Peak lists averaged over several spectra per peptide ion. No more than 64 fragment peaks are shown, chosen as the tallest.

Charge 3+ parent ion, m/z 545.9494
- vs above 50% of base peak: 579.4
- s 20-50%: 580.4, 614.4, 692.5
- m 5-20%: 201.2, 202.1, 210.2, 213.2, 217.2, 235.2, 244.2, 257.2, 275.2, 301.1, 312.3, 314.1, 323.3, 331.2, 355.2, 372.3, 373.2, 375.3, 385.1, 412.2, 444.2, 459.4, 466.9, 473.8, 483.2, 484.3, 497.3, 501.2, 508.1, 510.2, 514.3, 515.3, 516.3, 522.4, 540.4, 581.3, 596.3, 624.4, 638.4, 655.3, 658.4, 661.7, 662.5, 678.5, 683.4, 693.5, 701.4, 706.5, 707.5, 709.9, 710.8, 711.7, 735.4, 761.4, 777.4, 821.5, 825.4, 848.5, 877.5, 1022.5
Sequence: ETAQAISNELGFTVR 99%
Modified residues: none
Theoretical neutral mass: 1634.8264 Da
Bond coverage: 8 of 14
From protein: DNA-binding transcriptional repressor YiaJ (yiaJ, P37671)
Organism: Escherichia coli
Explained peaks: y_3 = 375.3, y_4 = 522.4, y_5 = 579.4, y_6 = 692.5, y_7 = 821.5, y_9 = 1022.5, b_5 = 501.2, b_6 = 614.4, b_7 = 701.4, y_8-H2O++ = 459.4, b_2-H2O = 213.2, b_4-H2O = 412.2, b_5-H2O = 483.2, b_6-H2O = 596.3, b_7-H2O = 683.4, y_5 M+1 = 580.4, y_6 M+1 = 693.5

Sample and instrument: Species of origin: Escherichia coli. The experiment used HCD for fragmentation. Fragment tolerance: 0.5 m/z.